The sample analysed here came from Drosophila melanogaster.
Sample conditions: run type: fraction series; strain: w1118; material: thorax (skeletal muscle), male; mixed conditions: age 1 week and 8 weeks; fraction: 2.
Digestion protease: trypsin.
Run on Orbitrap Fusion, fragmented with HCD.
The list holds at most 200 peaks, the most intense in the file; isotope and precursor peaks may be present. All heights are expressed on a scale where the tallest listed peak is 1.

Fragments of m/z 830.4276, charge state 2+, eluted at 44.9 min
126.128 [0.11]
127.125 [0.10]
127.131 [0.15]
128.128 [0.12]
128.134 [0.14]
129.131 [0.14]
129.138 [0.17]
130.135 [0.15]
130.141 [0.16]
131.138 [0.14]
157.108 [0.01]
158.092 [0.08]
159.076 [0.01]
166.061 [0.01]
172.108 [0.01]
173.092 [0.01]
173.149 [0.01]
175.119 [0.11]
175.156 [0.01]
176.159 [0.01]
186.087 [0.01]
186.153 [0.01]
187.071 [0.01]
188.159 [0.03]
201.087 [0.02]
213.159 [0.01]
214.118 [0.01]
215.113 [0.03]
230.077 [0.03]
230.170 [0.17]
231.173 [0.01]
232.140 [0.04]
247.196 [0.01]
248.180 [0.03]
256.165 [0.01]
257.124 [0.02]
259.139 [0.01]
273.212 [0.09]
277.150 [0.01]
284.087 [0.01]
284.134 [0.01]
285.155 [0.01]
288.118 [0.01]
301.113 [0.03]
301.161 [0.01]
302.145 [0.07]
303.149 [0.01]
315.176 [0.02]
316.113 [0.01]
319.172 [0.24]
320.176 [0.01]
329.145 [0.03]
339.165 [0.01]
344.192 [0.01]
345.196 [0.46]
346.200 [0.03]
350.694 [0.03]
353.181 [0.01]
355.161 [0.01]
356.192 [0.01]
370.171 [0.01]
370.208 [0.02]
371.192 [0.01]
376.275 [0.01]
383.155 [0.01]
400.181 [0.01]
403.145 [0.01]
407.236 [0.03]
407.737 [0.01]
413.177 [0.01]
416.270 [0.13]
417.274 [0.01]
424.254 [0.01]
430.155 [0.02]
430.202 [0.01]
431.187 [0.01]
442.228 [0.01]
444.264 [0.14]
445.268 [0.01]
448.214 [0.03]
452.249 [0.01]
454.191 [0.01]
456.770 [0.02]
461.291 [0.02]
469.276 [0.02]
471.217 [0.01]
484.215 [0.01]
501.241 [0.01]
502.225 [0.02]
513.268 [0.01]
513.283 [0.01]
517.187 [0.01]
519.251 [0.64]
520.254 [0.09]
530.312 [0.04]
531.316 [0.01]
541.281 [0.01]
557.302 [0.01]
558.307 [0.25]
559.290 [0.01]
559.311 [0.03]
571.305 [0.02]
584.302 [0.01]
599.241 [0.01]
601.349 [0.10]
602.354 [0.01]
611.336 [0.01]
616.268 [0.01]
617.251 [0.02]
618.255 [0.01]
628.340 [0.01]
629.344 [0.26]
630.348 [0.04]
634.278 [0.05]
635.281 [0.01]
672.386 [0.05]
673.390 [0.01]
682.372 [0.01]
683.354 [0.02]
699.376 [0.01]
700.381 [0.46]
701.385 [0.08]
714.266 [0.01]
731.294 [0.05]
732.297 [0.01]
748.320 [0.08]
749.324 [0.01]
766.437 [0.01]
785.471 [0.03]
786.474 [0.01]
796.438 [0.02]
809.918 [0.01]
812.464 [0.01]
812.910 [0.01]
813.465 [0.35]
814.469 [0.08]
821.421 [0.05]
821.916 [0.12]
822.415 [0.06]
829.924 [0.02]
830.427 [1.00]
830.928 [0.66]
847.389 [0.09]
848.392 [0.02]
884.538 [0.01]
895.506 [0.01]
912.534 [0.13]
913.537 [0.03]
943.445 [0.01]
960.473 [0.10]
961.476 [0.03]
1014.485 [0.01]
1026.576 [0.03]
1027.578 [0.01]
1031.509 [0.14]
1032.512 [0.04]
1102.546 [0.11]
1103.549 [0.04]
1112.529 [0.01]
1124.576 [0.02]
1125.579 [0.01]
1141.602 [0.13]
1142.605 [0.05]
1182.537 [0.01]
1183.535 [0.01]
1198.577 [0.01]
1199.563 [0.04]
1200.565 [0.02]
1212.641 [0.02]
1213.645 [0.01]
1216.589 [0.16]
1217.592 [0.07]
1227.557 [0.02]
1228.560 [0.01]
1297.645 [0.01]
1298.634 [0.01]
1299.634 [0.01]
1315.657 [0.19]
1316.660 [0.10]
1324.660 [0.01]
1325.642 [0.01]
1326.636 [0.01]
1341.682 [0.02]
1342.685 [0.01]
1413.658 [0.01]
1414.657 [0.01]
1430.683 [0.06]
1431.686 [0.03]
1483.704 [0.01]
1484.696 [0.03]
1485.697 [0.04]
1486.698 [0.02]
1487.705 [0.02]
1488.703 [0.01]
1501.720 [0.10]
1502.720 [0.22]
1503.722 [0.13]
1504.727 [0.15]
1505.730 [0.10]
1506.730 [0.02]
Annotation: 175.119 y1; 232.140 y2; 319.172 y3; 448.214 y4; 519.251 y5; 634.278 y6; 748.320 y7; 847.389 y8; 960.473 y9; 1031.509 y10; 1102.546 y11; 1216.589 y12; 1315.657 y13; 345.196 b1; 444.264 b2; 558.307 b3; 629.344 b4; 700.381 b5; 813.465 b6; 912.534 b7; 1026.576 b8; 1141.602 b9; 1212.641 b10; 1341.682 b11; 157.108 y1-H2O; 158.092 y1-NH3; 215.113 y2-NH3; 301.161 y3-H2O; 302.145 y3-NH3; 430.202 y4-H2O; 431.187 y4-NH3; 501.241 y5-H2O; 502.225 y5-NH3; 616.268 y6-H2O; 617.251 y6-NH3; 731.294 y7-NH3; 943.445 y9-NH3; 1014.485 y10-NH3; 1198.577 y12-H2O; 1199.563 y12-NH3; 1297.645 y13-H2O; 1298.634 y13-NH3; 541.281 b3-NH3; 611.336 b4-H2O; 682.372 b5-H2O; 683.354 b5-NH3; 796.438 b6-NH3; 895.506 b7-NH3; 1124.576 b9-NH3; 1324.660 b11-NH3; 416.270 a2; 530.312 a3; 601.349 a4; 672.386 a5; 785.471 a6; 884.538 a7; 821.421 parent-H2O^2+; 821.916 parent-NH3^2+; 830.427 parent^2+; 159.076 int. DA-CO; 173.092 int. AE-CO; 186.087 int. NA; 187.071 int. DA; 201.087 int. AE; 213.159 int. LV; 214.118 int. VN; 230.077 int. ND; 256.165 int. AAL; 257.124 int. NAA; 285.155 int. VNA; 288.118 int. AES; 301.113 int. NDA; 316.113 int. DAE; 329.145 int. VND; 356.192 int. VNAA; 370.208 int. NAAL; 400.181 int. VNDA; 403.145 int. DAES; 430.155 int. NDAE; 442.228 int. LVND; 230.170 whole tag; 126.128 reporter ion; 127.125 reporter ion; 127.131 reporter ion; 128.128 reporter ion; 128.134 reporter ion; 129.131 reporter ion; 129.138 reporter ion; 130.135 reporter ion; 130.141 reporter ion; 131.138 reporter ion; 231.173 whole tag M+1; 303.149 y3-NH3 M+1; 320.176 y3 M+1; 346.200 b1 M+1; 417.274 a2 M+1; 445.268 b2 M+1; 520.254 y5 M+1; 531.316 a3 M+1; 559.311 b3 M+1; 602.354 a4 M+1; 618.255 y6-NH3 M+1; 630.348 b4 M+1; 635.281 y6 M+1; 673.390 a5 M+1; 701.385 b5 M+1; 732.297 y7-NH3 M+1; 749.324 y7 M+1; 786.474 a6 M+1; 814.469 b6 M+1; 822.415 parent-NH3^2+ M+1; 830.928 parent^2+ M+1; 848.392 y8 M+1; 913.537 b7 M+1; 961.476 y9 M+1; 1027.578 b8 M+1; 1032.512 y10 M+1; 1103.549 y11 M+1; 1125.579 b9-NH3 M+1; 1142.605 b9 M+1; 1200.565 y12-NH3 M+1; 1213.645 b10 M+1; 1217.592 y12 M+1; 1299.634 y13-NH3 M+1; 1316.660 y13 M+1; 1342.685 b11 M+1
Candidates, best first: {"[TMT6plex]-DVNAALVNDAESGR": "confident"}
Molecular formula: C65[13C]4H115N20[15N]O26 | Intensity explained: 85% | Observed mass: 1658.841 Da | Order not fixed by the main ion series: none